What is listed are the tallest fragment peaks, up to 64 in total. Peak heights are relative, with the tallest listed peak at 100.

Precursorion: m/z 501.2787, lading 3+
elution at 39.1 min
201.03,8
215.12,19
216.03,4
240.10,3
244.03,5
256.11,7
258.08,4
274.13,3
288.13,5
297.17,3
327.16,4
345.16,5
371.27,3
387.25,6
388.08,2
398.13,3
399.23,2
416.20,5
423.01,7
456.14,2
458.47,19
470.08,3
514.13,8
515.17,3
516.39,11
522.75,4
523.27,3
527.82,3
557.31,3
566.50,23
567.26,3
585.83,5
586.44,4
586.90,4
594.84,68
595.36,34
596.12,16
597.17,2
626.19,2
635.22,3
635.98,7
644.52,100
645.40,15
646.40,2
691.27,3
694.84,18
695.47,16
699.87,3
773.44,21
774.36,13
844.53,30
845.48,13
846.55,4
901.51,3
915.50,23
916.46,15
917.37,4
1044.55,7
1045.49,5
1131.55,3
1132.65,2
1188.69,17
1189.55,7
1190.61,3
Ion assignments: 215.12 (b2); 371.27 (b4); 423.01 (y7^2); 458.47 (y8^2); 516.39 (y4); 522.75 (y9^2); 566.50 (y10^2); 594.84 (y11^2); 644.52 (y5 or y12^2); 694.84 (y13^2); 773.44 (y6); 774.36 (y6+i); 844.53 (y7); 845.48 (y7+i); 915.50 (y8); 916.46 (y8+i); 1044.55 (y9); 1045.49 (y9+i); 1131.55 (y10); 1132.65 (y10+i); 1188.69 (y11); 1189.55 (y11+i)
Candidate: LTVGSEAAEKEVIR
Estimated probability: 99%
Other candidates: n/a
Calculated mass: 1500.8148 Da
Cleavages seen: 9 of 13
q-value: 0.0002
Cleavage: one end was not made by the enzyme

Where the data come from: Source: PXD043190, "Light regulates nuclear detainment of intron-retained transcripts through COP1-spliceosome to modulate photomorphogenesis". Taxon: Arabidopsis thaliana. Conditions of this sample: genotype: DCS6 overexpression (YFP tag); treatment: immunoprecipitation bait DCS6 (YFP tag). The proteins had been digested by trypsin. Instrument: Orbitrap Fusion, HCD. Fragments were measured at unit resolution, so match them within 0.5 m/z.